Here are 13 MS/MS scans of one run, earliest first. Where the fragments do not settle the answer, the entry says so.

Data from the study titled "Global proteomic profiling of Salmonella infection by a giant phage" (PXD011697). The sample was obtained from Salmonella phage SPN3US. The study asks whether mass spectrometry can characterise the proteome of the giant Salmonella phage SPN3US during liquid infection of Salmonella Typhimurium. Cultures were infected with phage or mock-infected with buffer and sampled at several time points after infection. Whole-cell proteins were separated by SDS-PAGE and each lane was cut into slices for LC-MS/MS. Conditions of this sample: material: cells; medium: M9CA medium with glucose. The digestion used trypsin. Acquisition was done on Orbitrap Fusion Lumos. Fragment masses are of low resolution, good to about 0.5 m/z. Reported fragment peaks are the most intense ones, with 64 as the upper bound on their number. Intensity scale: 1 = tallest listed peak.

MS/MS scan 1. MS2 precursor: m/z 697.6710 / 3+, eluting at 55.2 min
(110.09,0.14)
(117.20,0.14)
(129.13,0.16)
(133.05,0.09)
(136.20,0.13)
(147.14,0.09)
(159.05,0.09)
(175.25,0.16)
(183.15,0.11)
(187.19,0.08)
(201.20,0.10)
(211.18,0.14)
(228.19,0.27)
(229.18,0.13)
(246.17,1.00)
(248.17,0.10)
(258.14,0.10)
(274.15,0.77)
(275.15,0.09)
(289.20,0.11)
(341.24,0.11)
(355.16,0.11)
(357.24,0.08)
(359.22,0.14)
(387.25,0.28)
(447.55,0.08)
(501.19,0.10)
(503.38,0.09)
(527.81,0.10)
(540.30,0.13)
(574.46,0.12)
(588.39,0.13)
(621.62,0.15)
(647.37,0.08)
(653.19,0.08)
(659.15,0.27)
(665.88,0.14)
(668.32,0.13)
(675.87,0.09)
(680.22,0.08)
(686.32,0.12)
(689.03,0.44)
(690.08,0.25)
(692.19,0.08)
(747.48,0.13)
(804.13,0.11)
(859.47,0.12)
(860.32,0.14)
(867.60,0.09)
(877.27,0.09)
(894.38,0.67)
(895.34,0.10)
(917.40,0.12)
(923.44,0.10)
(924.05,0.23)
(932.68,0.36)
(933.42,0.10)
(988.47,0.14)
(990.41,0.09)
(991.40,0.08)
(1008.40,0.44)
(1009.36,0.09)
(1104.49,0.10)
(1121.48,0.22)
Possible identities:
* VQEQLDHHNLW[Dioxidation]QLENR - 90%
PTMs: dioxidation on W11 | Precursor mass error: -0.9 ppm | Measured neutral mass: 2089.991 Da | Order not fixed by the main ion series: V1-Q2, D6-H7, W11-E14
Marked peaks: 175.25: y1, 289.20: y2, 877.27: y6, 990.41: y7, 1104.49: y8, 621.62: y9^2, 747.48: y11^2, 804.13: y12^2, 932.68: y14^2, 228.19: b2, 357.24: b3, 211.18: b2-17, 110.09: imm(H)

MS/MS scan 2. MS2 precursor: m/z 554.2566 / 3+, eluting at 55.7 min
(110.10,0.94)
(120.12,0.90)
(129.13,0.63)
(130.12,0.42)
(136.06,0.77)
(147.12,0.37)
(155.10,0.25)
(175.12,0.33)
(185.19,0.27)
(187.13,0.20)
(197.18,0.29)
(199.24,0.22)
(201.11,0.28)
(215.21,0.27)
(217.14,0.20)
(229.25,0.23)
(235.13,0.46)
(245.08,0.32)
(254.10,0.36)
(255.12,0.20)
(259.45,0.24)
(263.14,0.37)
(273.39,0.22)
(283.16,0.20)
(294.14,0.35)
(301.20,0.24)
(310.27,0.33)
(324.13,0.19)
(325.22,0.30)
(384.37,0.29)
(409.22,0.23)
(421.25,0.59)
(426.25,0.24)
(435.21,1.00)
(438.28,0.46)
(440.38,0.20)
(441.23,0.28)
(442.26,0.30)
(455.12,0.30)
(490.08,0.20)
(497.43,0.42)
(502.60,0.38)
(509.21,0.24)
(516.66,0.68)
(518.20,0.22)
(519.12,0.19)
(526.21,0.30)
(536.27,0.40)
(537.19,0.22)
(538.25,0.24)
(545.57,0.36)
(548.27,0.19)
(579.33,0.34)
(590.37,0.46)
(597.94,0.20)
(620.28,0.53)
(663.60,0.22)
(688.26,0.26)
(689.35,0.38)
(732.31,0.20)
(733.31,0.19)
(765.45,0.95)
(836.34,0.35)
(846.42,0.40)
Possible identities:
* EEQDYSMKTTAAGTK selected as M+1 - 95%
PTMs: none | Measured neutral mass: 1659.748 Da (M+1 peak) | Order not fixed by the main ion series: E1-S6, T10-T14
Marked peaks: 147.12: y1, 548.27: y6, 325.22: y7^2, 455.12: y9^2, 442.26: b7^2, 129.13: y1-18, 136.06: imm(Y)

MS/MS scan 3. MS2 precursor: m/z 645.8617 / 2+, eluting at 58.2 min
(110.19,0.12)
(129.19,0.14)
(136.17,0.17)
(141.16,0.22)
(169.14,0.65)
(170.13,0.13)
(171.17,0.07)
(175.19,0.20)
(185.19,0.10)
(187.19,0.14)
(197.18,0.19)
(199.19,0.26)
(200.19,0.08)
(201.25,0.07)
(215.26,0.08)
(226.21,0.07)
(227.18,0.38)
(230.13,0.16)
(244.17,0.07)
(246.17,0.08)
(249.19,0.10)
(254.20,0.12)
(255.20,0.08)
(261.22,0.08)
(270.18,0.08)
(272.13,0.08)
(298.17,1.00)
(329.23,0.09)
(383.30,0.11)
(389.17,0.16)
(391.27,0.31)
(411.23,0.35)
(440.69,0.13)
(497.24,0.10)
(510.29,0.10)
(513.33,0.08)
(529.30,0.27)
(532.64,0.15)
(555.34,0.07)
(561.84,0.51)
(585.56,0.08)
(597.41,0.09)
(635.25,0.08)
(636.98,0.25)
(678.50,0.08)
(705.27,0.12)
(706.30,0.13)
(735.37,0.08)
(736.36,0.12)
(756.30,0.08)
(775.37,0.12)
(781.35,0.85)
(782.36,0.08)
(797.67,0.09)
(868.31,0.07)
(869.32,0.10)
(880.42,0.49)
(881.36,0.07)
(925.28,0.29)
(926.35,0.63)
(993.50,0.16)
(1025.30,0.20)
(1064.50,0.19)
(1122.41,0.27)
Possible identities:
* [Delta:H(2)C(2)]-EAALVHDALVAR - 85%
PTMs: an acetaldehyde adduct on the N-terminus | Precursor mass error: -0.3 ppm | Measured neutral mass: 1289.709 Da | Order not fixed by the main ion series: E1-A2, H6-D7, A8-V10
Marked peaks: 175.19: y1, 246.17: y2, 529.30: y5, 781.35: y7, 391.27: y7^2, 880.42: y8, 440.69: y8^2, 993.50: y9, 497.24: y9^2, 1064.50: y10, 227.18: b2, 298.17: b3, 411.23: b4, 510.29: b5, 199.19: a2, 270.18: a3, 636.98: precursor-18^2, 782.36: y7 13C, 881.36: y8 13C

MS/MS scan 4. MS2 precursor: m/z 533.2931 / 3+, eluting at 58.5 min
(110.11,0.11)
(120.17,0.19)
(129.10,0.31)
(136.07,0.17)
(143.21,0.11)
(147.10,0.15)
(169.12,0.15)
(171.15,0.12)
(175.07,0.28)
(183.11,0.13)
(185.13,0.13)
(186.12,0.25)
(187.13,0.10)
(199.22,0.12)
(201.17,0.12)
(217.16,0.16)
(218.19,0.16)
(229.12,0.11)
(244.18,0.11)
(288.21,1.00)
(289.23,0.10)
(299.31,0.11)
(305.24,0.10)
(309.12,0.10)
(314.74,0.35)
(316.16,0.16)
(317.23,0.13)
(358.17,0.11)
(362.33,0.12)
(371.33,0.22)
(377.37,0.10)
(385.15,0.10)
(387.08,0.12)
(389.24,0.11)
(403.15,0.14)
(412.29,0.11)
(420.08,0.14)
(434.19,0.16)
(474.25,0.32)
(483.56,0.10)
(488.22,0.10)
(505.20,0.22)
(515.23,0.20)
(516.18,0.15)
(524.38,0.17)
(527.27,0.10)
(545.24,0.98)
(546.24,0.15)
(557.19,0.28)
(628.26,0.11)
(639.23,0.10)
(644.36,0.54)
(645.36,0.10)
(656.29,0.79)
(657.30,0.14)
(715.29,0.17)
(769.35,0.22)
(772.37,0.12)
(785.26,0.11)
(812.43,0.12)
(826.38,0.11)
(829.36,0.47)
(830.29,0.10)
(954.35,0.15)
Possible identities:
* GADK[Carbamidomethyl]QVIGQVAADLR - 70%
Measured neutral mass: 1596.857 Da
Marked peaks: 175.07: y1, 288.21: y2, 403.15: y3, 474.25: y4, 545.24: y5, 644.36: y6, 772.37: y7, 829.36: y8, 129.10: b2, 557.19: b5, 656.29: b6, 769.35: b7, 826.38: b8, 812.43: y8-17, 639.23: b6-17, 628.26: a6, 385.15: b7^2 or y3-18, 546.24: y5 13C, 645.36: y6 13C, 657.30: b6 13C, 830.29: y8 13C

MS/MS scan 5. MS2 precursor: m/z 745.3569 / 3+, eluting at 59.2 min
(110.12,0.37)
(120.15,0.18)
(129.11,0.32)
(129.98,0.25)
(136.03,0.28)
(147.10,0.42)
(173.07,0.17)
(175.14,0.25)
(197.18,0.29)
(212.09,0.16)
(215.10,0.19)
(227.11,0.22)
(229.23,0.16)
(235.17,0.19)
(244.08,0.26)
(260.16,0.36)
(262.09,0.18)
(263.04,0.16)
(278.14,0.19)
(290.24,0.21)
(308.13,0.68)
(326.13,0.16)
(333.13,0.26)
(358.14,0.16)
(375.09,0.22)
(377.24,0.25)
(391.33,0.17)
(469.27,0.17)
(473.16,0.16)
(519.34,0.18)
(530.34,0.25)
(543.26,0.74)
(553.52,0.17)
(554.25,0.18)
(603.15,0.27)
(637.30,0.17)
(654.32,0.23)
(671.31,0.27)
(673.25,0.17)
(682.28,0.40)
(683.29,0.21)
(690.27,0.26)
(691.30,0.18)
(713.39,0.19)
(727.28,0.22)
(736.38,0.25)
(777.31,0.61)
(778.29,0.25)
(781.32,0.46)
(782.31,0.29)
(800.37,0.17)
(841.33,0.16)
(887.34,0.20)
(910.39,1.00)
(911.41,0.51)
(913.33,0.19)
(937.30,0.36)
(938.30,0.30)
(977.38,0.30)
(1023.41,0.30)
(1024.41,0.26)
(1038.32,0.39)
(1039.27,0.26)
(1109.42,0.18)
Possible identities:
* GIHPN[Deamidated]YVEITATC[Carbamidomethyl]SC[Carbamidomethyl]GNVIK - 30%
Measured neutral mass: 2233.049 Da
Marked peaks: 147.10: y1, 260.16: y2, 473.16: y4, 530.34: y5, 690.27: y6, 777.31: y7, 937.30: y8, 469.27: y8^2, 1038.32: y9, 1109.42: y10, 727.28: y13^2, 308.13: b3, 129.11: y1-18, 673.25: y6-17, 1023.41: y18-18^2, 554.25: b10-18^2, 110.12: imm(H), 136.03: imm(Y), 778.29: y7 13C, 1039.27: y9 13C

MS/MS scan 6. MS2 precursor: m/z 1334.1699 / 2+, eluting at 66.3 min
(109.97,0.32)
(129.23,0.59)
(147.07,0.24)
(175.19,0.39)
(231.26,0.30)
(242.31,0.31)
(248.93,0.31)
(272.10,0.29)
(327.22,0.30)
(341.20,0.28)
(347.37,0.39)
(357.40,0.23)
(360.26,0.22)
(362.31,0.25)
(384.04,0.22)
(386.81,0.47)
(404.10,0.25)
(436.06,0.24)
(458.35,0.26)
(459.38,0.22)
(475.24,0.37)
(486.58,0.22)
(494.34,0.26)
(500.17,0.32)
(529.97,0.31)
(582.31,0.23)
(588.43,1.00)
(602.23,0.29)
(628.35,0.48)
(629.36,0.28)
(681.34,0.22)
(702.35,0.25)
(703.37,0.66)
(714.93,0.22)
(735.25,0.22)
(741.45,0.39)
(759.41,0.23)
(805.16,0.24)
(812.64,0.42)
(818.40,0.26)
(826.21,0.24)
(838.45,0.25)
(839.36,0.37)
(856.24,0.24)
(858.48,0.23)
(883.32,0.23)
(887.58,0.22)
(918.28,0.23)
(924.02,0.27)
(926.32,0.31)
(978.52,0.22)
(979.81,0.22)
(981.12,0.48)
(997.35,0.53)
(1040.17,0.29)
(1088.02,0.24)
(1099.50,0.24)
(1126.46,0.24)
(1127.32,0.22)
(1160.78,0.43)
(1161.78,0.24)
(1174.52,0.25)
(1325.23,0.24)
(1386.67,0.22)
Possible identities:
* KVLESAIANAEHNDGADIDDLQVTK selected as M+1 - 99%
PTMs: none | Measured neutral mass: 2666.325 Da (M+1 peak) | Order not fixed by the main ion series: K1-L3, E4-A6, N13-D14, G15-I18, V23-T24
Marked peaks: 147.07: y1, 347.37: y3, 475.24: y4, 588.43: y5, 703.37: y6, 818.40: y7, 1174.52: y11, 702.35: y13^2, 341.20: b3, 628.35: b6, 741.45: b7, 812.64: b8, 926.32: b9, 997.35: b10, 1126.46: b11, 1040.17: b20^2, 1160.78: b22^2, 129.23: y1-18, 1386.67: y13-17, 1099.50: y10-18 or y21^2, 109.97: imm(H)

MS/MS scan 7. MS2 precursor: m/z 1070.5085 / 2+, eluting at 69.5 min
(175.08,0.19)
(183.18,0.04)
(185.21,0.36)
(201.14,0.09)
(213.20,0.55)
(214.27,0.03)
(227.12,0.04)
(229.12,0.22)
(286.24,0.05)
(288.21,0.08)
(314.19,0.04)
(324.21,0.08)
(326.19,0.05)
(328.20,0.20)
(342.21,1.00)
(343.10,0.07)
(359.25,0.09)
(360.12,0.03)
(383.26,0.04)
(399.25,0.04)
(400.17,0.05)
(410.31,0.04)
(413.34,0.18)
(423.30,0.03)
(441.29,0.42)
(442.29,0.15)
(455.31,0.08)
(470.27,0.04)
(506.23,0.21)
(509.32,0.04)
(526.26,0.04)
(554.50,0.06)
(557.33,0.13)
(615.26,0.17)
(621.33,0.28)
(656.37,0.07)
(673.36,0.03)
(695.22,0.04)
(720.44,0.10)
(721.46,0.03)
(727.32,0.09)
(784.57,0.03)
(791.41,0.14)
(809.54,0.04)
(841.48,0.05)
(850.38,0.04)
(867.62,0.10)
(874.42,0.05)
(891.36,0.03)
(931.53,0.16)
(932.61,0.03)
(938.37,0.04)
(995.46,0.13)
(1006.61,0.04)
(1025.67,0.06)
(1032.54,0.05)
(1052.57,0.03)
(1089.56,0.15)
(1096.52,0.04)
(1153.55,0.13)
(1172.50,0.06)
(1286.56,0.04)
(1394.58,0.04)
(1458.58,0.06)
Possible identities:
* IVEVLGDNM[Oxidation]GTGMAVDM[Dioxidation]ALR - 35%
* IVEVLGDNM[Oxidation]GTGM[Dioxidation]AVDMALR - 35%
* IVEVLGDNMGTGM[Dioxidation]AVDM[Oxidation]ALR - 15%
Measured neutral mass: 2139.002 Da
Marked peaks (top candidate): 175.08: y1, 288.21: y2, 359.25: y3, 938.37: y8, 995.46: y9, 1096.52: y10, 1153.55: y11, 850.38: y16^2, 213.20: b2, 342.21: b3, 441.29: b4, 554.50: b5, 324.21: b3-18, 423.30: b4-18, 185.21: a2, 314.19: a3, 413.34: a4, 442.29: b4 13C

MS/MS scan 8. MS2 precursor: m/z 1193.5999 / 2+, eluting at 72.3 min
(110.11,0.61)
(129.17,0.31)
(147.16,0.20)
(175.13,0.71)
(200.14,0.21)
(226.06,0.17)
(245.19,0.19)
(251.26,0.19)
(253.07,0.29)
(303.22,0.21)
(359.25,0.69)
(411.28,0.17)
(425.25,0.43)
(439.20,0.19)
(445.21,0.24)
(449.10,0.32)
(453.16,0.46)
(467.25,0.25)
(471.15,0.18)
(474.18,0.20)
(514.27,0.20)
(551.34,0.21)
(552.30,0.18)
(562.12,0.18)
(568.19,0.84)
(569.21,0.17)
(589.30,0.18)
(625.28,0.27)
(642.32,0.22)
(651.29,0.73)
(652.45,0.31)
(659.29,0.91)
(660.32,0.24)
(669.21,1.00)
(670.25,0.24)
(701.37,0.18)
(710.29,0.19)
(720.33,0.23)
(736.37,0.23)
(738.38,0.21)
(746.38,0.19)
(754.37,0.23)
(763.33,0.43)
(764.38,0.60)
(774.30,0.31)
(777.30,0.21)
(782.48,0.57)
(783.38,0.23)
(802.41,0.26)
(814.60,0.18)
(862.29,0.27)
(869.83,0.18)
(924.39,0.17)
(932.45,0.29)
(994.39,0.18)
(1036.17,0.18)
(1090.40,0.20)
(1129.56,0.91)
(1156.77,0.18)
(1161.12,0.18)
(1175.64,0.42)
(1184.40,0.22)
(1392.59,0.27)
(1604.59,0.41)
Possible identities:
* TTLHDTIPDYALIGTN[Deamidated]NADIAR - 95%
PTMs: deamidation on N16 | Precursor mass error: +1.7 ppm | Measured neutral mass: 2385.185 Da | Order not fixed by the main ion series: T1-L3, P8-D9, Y10-I13, G14-T15, N17-A18, I20-R22
Marked peaks: 359.25: y3, 474.18: y4, 659.29: y6, 774.30: y7, 932.45: y9, 1392.59: y13, 1604.59: y15, 1036.17: y19^2, 453.16: b4, 568.19: b5, 669.21: b6, 782.48: b7, 994.39: b9, 642.32: y6-17, 651.29: b6-18, 764.38: b7-18, 175.13: y1 or a2, 754.37: a7 or y14^2, 1184.40: precursor-18^2, 110.11: imm(H), 569.21: b5 13C, 652.45: b6-18 13C, 660.32: y6 13C, 670.25: b6 13C, 783.38: b7 13C

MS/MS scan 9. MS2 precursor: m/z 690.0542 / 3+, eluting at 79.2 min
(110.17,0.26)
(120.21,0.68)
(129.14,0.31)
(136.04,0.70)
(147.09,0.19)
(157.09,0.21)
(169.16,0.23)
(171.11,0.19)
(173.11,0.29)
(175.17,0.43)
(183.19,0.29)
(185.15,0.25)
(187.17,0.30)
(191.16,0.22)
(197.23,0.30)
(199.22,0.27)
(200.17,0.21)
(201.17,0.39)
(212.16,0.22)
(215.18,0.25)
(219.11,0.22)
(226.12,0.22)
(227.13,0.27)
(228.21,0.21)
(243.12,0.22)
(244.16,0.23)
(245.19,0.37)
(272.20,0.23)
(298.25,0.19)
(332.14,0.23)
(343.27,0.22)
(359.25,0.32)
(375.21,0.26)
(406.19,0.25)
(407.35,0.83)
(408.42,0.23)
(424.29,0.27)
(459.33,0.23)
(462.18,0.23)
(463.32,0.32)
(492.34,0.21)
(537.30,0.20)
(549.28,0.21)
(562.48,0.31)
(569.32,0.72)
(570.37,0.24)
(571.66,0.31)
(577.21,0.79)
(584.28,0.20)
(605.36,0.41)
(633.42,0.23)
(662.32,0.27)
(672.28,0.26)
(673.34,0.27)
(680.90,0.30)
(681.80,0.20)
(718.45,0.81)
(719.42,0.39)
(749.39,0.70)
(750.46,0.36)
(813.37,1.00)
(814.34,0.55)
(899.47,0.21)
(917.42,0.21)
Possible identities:
* IQLHILPPTQIPM[Oxidation]PEAPR selected as M+1 - 98%
PTMs: oxidation on M13 | Measured neutral mass: 2067.141 Da (M+1 peak) | Order not fixed by the main ion series: I1-H4, P7-I11, P12-M13, P14-E15
Marked peaks: 175.17: y1, 272.20: y2, 343.27: y3, 569.32: y5, 813.37: y7, 407.35: y7^2, 492.34: b4, 605.36: b5, 718.45: b6, 157.09: y1-18, 562.48: b10-18^2, 571.66: b10^2 or y15^3, 110.17: imm(H), 570.37: y5 13C, 719.42: b6 13C, 814.34: y7 13C

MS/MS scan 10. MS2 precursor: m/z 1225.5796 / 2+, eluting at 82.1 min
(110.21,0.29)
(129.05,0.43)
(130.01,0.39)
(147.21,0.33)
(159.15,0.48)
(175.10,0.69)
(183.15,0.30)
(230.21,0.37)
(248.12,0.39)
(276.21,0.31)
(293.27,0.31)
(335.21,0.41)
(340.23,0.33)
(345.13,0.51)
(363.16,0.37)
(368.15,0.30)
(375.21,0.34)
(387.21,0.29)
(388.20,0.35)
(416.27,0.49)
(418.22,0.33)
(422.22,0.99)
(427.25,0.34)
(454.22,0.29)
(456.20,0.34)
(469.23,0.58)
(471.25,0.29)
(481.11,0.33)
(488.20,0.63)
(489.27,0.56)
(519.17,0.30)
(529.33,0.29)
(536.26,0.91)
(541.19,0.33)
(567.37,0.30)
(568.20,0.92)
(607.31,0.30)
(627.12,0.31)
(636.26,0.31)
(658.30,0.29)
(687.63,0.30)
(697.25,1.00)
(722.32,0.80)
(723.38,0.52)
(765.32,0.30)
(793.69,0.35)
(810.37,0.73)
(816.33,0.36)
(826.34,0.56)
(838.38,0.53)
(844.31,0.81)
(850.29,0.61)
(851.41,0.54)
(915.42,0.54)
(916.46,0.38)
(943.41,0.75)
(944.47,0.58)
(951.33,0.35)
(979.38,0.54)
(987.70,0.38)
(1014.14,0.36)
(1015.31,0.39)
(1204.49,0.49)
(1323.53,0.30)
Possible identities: no confident match
Measured neutral mass: 2449.145 Da

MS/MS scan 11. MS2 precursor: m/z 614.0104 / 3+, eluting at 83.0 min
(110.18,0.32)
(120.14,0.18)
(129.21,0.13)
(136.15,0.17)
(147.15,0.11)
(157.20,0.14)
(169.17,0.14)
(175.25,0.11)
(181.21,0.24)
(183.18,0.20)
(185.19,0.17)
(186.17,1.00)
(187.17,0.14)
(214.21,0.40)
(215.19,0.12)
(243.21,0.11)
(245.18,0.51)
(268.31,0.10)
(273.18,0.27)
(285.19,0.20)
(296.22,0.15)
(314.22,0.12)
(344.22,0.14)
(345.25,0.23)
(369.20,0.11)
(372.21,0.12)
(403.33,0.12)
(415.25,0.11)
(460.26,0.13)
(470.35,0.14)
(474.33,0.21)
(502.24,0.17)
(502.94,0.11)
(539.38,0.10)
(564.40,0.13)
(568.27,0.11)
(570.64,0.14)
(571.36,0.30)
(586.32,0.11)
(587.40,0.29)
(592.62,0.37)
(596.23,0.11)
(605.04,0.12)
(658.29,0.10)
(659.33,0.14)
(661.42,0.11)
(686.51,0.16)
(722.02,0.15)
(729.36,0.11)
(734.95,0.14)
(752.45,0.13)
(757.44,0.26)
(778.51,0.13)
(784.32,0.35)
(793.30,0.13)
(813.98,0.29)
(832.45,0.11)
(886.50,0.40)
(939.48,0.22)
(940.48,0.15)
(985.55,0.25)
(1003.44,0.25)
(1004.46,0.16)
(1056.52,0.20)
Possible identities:
* NVALEEQAVEAVLAK[Carbamidomethyl]AK - 70%
Measured neutral mass: 1839.009 Da
Marked peaks: 147.15: y1, 403.33: y3, 474.33: y4, 587.40: y5, 686.51: y6, 757.44: y7, 886.50: y8, 985.55: y9, 1056.52: y10, 592.62: y11^2, 722.02: y13^2, 778.51: y14^2, 813.98: y15^2, 214.21: b2, 285.19: b3, 784.32: b7, 186.17: a2

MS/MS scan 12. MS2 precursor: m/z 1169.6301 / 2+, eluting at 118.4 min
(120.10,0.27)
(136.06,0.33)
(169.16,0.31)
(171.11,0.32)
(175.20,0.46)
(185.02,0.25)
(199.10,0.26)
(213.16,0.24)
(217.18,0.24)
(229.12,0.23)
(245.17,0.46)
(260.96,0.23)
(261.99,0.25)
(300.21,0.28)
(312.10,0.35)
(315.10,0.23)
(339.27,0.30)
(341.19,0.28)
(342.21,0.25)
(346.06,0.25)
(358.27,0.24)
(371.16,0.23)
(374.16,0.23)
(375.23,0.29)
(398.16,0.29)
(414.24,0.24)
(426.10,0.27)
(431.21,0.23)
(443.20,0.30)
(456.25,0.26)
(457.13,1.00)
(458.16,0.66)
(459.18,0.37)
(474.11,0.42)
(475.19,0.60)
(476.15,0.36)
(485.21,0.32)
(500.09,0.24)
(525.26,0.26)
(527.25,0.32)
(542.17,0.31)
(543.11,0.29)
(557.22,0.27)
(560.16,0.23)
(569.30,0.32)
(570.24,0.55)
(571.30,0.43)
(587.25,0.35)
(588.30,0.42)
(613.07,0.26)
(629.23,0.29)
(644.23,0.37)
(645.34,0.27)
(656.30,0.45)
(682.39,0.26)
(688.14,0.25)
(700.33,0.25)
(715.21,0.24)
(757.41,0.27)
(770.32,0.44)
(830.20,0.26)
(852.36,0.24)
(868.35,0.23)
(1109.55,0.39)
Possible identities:
* IDTEGALLGNMILQVLESHGVK selected as M+1 - 90%
PTMs: none | Measured neutral mass: 2337.246 Da (M+1 peak) | Order not fixed by the main ion series: I1-D2, T3-A6, L8-I12, L13-Q14, V15-L16, S18-K22
Marked peaks: 527.25: y5, 656.30: y6, 868.35: y8, 1109.55: y10, 229.12: b2, 587.25: b6, 700.33: b7, 312.10: b3-18, 569.30: b6-18, 682.39: b7-18, 852.36: b9-18, 431.21: a4

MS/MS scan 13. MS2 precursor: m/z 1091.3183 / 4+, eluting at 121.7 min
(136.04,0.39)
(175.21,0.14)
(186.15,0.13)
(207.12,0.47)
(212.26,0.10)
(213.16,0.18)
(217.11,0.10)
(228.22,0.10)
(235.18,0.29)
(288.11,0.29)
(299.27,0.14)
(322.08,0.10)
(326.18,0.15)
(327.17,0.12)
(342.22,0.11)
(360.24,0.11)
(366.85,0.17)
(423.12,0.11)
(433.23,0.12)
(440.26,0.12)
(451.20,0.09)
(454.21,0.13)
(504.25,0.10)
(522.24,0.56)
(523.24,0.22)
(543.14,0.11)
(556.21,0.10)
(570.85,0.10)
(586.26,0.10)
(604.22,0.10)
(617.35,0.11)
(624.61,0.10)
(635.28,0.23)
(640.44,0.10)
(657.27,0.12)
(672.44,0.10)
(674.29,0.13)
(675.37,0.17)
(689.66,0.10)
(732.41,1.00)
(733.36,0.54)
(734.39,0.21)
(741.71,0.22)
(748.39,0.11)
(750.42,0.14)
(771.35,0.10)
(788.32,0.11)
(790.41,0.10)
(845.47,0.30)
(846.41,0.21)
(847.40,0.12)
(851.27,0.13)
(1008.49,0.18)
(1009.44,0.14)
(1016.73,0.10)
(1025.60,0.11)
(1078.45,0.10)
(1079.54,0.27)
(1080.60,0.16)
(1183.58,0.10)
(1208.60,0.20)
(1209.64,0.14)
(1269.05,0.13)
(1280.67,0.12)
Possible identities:
* AYSEALIAQHVTGTGVINPDLYNALVDNNVEAYLPLPHLR selected as M+1 - 25%
* AYSEALIAQHVTGTGVINPDLYN[Deamidated]ALVDNNVEAYLPLPHLR - 15%
* AYSEALIAQHVTGTGVINPDLYNALVDNN[Deamidated]VEAYLPLPHLR - 10%
* AYSEALIAQHVTGTGVINPDLYNALVDN[Deamidated]NVEAYLPLPHLR - 10%
Measured neutral mass: 4361.244 Da (M+1 peak)
Marked peaks (top candidate): 288.11: y2, 213.16: y3^2, 522.24: y4, 732.41: y6, 366.85: y6^2, 845.47: y7, 1008.49: y8, 1079.54: y9, 1208.60: y10, 1269.05: y22^2, 235.18: b2, 322.08: b3, 451.20: b4, 748.39: b7, 1183.58: b11, 750.42: b15^2, 504.25: y4-18, 617.35: y5-18, 207.12: a2, 423.12: a4 or y7^2, 635.28: b6 or y5, 136.04: imm(Y), 523.24: y4 13C, 733.36: y6 13C, 846.41: y7 13C, 1009.44: y8 13C, 1080.60: y9 13C, 1209.64: y10 13C